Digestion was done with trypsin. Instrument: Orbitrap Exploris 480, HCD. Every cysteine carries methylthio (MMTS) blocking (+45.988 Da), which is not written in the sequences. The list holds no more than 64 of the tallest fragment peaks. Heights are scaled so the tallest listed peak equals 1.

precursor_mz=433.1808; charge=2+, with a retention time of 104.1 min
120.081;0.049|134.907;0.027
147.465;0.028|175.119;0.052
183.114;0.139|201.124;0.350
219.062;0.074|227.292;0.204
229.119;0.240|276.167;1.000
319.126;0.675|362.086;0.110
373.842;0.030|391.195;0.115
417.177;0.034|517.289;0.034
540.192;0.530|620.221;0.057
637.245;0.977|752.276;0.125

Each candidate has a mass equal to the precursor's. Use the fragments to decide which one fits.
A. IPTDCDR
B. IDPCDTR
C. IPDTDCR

Option B: IDPCDTR.

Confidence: secure
Ions assigned:
y1+ 175.12
a2+ 201.12
b2+ 229.12
y2+ 276.17
y5++ 319.13
int DPC 362.09
y3+ 391.20
y4+ 540.19
y5-NH3+ 620.22
y5+ 637.25
y6+ 752.28